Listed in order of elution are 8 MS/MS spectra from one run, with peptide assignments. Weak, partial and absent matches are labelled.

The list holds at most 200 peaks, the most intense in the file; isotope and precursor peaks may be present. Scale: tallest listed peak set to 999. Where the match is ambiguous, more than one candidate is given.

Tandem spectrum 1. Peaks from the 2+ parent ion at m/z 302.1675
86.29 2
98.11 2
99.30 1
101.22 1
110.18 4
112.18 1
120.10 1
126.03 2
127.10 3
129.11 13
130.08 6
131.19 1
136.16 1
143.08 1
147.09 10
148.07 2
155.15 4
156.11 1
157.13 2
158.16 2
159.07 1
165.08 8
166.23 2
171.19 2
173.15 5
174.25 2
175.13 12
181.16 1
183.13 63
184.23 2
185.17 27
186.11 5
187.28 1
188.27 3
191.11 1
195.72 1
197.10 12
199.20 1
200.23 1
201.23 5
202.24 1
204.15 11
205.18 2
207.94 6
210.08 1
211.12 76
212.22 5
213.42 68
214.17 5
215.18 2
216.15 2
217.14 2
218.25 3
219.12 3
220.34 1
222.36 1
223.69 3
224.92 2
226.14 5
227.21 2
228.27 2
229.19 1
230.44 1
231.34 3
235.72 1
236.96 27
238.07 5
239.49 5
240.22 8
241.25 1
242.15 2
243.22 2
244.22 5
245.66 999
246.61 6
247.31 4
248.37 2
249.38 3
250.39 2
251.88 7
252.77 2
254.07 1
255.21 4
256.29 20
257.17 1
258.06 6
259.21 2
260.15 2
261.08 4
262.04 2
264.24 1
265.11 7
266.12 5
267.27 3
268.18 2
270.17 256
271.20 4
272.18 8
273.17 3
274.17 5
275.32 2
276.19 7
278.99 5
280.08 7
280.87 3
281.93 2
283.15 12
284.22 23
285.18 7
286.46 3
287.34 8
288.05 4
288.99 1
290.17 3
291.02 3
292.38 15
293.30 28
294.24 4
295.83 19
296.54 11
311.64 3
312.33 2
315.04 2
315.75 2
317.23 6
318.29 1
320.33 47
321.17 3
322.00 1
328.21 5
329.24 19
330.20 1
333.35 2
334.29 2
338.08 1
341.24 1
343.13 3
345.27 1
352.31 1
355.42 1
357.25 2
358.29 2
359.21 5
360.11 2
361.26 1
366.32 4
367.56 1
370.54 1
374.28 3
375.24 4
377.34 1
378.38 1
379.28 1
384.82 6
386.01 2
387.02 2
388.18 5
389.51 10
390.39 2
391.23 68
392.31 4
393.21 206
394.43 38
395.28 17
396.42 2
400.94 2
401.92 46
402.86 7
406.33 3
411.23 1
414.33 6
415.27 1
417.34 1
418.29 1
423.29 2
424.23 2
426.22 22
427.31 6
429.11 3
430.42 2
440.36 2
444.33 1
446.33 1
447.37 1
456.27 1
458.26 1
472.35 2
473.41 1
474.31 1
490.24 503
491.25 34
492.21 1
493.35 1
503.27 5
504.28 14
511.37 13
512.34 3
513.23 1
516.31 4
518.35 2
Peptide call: none found

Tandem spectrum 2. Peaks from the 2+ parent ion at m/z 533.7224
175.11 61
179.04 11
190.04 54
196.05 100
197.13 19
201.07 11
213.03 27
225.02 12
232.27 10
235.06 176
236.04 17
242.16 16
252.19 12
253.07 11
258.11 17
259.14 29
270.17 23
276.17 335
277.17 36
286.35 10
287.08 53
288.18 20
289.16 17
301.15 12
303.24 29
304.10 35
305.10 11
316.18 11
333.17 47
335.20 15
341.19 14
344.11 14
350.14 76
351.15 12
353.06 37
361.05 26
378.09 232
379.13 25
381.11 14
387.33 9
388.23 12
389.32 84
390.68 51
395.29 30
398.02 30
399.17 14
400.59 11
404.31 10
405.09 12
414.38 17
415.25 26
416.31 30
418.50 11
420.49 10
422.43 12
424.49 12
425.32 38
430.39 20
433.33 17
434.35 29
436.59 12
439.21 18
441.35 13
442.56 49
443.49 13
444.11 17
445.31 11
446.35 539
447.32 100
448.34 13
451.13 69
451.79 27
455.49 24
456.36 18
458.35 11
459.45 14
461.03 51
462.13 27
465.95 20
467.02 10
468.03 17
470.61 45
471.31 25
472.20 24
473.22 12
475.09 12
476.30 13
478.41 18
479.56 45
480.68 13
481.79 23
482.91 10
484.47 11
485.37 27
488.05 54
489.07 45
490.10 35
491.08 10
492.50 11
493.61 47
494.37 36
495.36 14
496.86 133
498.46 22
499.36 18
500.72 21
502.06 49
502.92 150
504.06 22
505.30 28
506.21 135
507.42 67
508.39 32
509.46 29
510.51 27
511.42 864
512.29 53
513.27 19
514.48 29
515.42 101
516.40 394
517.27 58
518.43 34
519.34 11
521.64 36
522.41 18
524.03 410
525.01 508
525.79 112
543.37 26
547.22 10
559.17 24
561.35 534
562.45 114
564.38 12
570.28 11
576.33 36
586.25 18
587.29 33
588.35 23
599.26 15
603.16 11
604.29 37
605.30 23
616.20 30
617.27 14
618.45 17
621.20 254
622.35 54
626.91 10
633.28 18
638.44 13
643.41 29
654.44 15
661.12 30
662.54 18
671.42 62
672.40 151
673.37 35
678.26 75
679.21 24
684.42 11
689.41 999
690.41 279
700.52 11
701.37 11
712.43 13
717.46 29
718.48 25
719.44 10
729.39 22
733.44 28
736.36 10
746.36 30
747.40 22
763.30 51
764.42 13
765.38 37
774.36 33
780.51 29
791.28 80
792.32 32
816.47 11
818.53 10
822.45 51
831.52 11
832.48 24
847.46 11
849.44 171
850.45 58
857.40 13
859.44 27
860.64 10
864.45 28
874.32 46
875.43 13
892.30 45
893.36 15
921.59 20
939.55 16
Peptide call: unknown

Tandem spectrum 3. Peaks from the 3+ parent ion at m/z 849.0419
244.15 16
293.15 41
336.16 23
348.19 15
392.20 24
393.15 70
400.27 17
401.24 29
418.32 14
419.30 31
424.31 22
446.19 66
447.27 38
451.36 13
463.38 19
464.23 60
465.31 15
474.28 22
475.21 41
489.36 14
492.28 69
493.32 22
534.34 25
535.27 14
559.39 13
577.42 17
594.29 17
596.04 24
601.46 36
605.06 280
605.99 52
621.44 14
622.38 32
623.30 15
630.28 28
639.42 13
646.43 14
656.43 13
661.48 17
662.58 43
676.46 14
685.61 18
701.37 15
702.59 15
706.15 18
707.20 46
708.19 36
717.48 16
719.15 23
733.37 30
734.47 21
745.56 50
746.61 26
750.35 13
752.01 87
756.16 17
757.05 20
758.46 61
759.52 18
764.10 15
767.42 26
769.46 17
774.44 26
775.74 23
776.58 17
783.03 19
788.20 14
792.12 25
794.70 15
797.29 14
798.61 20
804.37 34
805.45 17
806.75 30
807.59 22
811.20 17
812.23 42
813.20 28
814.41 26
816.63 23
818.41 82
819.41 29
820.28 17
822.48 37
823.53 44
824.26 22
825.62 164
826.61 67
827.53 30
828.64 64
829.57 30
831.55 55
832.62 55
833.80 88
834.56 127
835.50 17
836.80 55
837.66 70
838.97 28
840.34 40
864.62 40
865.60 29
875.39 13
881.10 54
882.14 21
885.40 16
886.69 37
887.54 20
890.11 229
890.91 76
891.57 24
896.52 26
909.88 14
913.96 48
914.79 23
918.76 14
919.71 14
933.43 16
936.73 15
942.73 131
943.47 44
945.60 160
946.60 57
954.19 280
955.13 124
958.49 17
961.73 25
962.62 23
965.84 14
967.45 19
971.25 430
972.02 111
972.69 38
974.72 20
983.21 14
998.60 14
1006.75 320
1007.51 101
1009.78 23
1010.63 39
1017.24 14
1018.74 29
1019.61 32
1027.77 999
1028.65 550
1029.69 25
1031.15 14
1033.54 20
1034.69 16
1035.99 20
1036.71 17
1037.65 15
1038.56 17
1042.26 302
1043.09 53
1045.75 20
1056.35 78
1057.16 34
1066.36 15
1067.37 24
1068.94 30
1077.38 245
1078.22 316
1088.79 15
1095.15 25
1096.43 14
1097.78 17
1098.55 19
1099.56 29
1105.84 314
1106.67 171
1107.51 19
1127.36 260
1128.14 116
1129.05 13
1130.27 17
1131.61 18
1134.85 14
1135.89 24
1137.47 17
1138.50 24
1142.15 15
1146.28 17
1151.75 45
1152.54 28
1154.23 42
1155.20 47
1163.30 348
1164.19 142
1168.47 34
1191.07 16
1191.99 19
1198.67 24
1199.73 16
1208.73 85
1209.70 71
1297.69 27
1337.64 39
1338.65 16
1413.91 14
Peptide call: no peptide assigned

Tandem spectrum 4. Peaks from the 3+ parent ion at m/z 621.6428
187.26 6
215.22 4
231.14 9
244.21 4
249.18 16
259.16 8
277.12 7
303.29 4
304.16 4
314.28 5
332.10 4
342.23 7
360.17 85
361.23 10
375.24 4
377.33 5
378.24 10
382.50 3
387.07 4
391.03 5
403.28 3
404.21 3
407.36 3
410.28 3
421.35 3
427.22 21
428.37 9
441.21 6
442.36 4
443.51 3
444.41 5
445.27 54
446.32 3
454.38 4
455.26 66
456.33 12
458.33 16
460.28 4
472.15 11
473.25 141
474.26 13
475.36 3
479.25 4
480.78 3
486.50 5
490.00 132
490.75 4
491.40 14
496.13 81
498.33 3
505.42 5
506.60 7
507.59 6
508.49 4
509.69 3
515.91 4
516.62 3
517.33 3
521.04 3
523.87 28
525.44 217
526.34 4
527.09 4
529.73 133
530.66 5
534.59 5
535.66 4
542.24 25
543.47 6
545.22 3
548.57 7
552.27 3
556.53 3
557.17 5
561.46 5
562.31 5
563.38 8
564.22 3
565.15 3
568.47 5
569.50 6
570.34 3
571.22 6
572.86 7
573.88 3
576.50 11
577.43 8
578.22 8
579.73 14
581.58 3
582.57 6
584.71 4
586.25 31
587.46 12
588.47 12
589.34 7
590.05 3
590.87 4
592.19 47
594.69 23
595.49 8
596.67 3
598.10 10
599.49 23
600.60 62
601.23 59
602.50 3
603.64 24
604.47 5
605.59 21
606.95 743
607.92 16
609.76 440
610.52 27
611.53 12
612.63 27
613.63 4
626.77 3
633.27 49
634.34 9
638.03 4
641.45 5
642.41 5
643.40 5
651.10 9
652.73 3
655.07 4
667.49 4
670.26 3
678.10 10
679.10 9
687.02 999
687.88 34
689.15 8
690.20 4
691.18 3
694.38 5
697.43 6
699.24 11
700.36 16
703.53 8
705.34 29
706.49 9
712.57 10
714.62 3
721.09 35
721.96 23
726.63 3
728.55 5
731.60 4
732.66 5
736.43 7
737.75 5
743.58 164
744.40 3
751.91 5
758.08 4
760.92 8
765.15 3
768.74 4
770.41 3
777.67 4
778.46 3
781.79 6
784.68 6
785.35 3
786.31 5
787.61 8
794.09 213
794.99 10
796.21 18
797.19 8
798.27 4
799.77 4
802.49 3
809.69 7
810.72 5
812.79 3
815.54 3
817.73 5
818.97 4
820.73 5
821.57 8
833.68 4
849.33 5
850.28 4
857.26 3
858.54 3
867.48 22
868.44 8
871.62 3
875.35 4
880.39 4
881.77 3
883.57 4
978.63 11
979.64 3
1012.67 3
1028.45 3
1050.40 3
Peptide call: EFTLC[+57.0215]YAPTINSYKR
How sure: almost certain, 98%
Fragment assignments:
- 490.00: y8²⁺
- 525.44: y9²⁺
- 606.95: y10²⁺
- 687.02: y11²⁺
- 743.58: y12²⁺
- 496.13: y12³⁺
- 794.09: y13²⁺
- 529.73: y13³⁺
- 542.24: b9²⁺
- 360.17: b3-H2O
- 473.25: b4-H2O
- 633.27: b5-H2O
- 361.23: b3-H2O 13C
- 474.26: b4-H2O 13C
- 634.34: b5-H2O 13C

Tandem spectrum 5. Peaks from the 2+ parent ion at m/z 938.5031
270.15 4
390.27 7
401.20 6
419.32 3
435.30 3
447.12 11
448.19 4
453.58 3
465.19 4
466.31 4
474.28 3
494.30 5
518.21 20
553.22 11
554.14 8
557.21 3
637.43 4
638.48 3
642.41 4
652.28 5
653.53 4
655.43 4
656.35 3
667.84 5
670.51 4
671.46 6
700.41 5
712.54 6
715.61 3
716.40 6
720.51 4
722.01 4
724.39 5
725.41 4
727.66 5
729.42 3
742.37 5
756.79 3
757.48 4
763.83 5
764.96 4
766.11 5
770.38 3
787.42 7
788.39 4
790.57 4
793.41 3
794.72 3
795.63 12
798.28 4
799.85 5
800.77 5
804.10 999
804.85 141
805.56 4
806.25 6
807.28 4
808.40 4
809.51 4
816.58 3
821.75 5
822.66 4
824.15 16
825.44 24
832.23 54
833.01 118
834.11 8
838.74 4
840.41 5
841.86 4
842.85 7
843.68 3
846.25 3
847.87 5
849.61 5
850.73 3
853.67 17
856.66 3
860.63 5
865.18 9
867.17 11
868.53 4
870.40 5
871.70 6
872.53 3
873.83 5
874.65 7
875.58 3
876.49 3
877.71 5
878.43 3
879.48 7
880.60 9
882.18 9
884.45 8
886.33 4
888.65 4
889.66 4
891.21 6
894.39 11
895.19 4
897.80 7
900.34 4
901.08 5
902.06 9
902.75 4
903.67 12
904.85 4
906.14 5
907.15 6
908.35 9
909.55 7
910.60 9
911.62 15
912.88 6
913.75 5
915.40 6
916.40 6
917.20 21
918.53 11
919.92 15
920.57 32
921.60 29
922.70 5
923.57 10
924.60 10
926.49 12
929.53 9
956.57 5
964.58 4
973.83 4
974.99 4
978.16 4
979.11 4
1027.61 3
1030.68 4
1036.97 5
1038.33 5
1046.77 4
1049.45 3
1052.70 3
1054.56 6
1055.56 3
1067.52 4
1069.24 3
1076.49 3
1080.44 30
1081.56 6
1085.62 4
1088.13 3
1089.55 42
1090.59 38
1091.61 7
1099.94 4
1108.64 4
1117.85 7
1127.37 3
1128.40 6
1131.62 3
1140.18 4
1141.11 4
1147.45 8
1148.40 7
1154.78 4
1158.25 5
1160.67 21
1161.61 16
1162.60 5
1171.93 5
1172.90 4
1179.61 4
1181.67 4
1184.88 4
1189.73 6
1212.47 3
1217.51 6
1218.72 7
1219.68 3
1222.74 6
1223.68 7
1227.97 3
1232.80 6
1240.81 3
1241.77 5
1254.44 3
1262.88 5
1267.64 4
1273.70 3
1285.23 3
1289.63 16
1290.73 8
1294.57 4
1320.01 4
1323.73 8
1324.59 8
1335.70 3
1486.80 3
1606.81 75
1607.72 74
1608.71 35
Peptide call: unassigned

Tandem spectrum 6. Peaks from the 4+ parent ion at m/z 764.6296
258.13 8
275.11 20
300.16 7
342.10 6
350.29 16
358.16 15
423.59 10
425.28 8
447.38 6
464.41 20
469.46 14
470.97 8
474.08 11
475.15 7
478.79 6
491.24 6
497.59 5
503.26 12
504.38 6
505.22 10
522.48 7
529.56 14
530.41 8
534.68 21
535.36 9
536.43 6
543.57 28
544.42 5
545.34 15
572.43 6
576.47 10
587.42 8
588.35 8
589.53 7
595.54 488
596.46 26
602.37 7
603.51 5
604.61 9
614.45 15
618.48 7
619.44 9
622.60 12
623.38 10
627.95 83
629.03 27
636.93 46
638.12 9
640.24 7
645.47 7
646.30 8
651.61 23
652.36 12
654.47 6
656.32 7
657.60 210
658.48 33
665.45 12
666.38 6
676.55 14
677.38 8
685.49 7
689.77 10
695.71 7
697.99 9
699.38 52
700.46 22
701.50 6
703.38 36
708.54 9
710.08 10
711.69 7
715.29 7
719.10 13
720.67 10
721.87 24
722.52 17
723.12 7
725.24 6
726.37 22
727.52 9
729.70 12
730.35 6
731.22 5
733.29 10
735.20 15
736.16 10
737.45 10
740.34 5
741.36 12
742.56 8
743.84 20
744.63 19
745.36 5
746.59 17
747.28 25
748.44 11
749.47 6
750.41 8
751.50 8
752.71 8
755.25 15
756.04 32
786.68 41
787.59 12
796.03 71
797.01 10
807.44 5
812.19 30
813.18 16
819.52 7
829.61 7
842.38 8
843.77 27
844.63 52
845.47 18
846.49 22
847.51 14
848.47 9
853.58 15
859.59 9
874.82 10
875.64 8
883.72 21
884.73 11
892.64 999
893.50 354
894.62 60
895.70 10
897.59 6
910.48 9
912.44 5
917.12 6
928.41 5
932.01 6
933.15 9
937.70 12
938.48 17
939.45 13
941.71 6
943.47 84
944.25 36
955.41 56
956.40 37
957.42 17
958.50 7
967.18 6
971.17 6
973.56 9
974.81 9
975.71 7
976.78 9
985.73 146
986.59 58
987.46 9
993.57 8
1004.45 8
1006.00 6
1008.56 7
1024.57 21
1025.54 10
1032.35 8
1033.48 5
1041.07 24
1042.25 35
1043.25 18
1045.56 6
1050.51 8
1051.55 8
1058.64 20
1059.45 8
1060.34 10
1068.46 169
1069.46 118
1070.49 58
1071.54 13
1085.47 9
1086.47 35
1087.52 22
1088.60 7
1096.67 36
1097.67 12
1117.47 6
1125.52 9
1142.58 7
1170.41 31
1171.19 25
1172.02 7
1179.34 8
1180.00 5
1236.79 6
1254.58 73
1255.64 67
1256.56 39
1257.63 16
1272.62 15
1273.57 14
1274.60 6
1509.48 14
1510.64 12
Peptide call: EVM[+15.9949]M[+15.9949]VHTLLWPDEIRDPDFPVLDQK
How sure: almost certain, 99%
Fragment assignments:
- 275.11: y2
- 699.38: y6
- 846.49: y7
- 721.87: y12²⁺
- 892.64: y15²⁺
- 595.54: y15³⁺
- 985.73: y16²⁺
- 657.60: y16³⁺
- 1042.25: y17²⁺
- 1086.47: b9
- 636.93: b10²⁺
- 955.41: b8-H2O
- 1068.46: b9-H2O
- 1254.58: b10-H2O
- 627.95: b10-H2O²⁺
- 943.47: y8-H2O or y23³⁺
- 700.46: y6 13C
- 847.51: y7 13C
- 956.40: b8-H2O 13C
- 1069.46: b9-H2O 13C
- 1087.52: b9 13C
- 1255.64: b10-H2O 13C

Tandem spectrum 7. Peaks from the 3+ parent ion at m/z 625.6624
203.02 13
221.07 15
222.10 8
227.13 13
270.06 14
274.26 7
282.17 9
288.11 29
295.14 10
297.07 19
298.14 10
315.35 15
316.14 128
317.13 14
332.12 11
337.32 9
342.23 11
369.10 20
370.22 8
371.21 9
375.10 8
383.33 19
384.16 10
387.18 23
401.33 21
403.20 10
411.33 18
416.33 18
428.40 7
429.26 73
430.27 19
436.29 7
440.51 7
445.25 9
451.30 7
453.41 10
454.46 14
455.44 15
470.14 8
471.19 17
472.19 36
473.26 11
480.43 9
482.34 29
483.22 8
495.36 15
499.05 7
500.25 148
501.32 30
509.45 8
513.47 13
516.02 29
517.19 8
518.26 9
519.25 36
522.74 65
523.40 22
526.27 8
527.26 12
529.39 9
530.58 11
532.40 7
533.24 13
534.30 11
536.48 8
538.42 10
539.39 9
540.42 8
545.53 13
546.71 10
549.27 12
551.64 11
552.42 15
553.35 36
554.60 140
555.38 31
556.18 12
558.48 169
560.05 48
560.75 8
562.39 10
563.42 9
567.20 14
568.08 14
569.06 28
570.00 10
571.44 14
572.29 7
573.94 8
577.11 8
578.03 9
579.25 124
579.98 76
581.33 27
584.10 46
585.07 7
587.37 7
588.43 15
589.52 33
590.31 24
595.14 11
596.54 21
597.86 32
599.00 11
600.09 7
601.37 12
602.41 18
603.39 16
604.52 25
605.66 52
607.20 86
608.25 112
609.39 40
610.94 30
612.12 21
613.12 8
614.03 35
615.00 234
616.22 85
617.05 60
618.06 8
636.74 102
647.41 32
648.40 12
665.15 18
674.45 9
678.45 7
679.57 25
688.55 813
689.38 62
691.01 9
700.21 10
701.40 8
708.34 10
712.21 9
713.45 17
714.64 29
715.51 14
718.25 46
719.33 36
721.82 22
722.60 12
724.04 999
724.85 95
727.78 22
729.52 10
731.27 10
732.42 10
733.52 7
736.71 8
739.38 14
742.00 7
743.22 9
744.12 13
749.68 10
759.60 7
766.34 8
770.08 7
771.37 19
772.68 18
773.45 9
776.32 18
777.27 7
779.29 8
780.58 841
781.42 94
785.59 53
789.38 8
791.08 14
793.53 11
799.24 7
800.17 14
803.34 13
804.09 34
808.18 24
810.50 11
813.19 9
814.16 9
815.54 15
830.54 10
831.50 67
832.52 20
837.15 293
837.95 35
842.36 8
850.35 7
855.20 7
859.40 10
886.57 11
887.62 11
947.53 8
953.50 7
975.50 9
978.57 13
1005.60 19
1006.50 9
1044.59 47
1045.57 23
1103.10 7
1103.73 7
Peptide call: SDILAFALPGFATGEHTK
How sure: highly likely, 90%
Fragment assignments:
- 1044.59: y10
- 522.74: y10²⁺
- 579.25: y11²⁺
- 615.00: y12²⁺
- 688.55: y13²⁺
- 724.04: y14²⁺
- 780.58: y15²⁺
- 837.15: y16²⁺
- 316.14: b3
- 429.26: b4
- 500.25: b5
- 647.41: b6
- 718.25: b7
- 831.50: b8
- 553.35: y5-H2O
- 482.34: b5-H2O
- 288.11: a3
- 430.27: b4 13C
- 483.22: b5-H2O 13C
- 501.32: b5 13C
- 648.40: b6 13C
- 832.52: b8 13C
- 1045.57: y10 13C

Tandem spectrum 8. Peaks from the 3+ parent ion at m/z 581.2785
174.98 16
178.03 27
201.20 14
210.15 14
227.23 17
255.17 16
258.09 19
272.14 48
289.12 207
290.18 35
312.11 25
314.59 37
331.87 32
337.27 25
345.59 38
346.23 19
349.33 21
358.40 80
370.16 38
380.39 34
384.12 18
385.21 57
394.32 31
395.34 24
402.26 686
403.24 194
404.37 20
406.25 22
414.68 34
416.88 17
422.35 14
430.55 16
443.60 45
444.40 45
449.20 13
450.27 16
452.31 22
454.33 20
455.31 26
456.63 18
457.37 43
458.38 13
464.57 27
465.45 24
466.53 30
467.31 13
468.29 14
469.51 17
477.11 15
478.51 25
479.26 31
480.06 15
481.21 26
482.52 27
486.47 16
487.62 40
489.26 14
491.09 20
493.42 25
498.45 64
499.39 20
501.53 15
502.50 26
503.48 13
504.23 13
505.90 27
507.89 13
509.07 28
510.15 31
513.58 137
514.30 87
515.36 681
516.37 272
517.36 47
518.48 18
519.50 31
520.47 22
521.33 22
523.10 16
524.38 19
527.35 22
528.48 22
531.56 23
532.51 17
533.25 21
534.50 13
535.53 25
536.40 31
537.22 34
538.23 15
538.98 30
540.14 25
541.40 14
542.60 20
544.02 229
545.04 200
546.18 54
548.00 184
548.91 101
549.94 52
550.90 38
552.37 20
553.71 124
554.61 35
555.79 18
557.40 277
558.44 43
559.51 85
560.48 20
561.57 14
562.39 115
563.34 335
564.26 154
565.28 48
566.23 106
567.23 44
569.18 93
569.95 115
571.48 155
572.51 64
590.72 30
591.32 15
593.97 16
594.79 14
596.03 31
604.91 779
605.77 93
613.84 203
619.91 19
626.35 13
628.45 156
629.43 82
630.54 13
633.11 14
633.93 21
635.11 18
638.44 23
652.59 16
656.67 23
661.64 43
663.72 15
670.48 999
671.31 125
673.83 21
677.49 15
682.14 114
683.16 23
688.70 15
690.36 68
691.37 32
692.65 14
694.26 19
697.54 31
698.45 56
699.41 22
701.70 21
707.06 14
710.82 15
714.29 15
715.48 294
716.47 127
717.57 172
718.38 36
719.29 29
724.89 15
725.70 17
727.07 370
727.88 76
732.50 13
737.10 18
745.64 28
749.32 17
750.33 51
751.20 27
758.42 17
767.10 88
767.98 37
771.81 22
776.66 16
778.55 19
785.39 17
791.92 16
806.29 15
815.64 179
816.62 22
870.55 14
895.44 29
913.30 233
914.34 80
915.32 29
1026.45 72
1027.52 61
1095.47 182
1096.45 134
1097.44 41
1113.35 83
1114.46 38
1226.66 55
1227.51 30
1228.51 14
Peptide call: unassigned

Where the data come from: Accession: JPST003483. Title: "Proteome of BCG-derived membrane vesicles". Sample: Mycobacterium tuberculosis variant bovis BCG. Experimental condition: strain: BCG; material: membrane vesicles; extract: SDS-PAGE in-gel tryptic digest. Digestion enzyme: trypsin. Instrument of acquisition: LTQ Orbitrap Velos Pro. The fragment scans are low resolution (about ±0.5 m/z).